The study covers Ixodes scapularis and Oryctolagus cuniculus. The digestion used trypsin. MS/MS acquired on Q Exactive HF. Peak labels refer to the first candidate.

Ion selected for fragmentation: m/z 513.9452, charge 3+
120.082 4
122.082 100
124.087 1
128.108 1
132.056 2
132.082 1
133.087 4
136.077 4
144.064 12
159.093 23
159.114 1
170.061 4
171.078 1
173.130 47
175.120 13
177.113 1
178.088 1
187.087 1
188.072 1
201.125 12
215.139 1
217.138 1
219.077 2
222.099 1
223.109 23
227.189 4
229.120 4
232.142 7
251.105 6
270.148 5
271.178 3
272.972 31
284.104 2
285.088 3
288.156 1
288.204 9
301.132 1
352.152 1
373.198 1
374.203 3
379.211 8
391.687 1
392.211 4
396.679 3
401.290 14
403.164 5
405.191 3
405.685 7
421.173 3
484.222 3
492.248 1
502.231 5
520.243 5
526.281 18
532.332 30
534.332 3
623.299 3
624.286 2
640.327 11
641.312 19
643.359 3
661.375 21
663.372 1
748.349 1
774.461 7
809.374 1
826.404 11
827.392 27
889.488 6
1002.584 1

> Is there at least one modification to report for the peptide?
No.

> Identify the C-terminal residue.
R, arginine.

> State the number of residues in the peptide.
13 residues long.

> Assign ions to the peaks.
175.12: y(1)
288.20: y(2)
401.29: y(3)
532.33: y(4)
661.38: y(5)
774.46: y(6)
889.49: y(7)
251.11: b(2)
352.15: b(3)
271.18: y(2)-NH3
643.36: y(5)-H2O
421.17: b(4)-H2O
520.24: b(5)-H2O
223.11: a(2)
270.15: int. TSV-H2O
288.16: int. TSV
136.08: imm(Y)

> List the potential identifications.
SYTSVIDLEMILR
Assignment confidence: 99%

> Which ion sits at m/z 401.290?
m/z 401.290 represents y(3), namely the last 3 residues (ILR), charge 1+.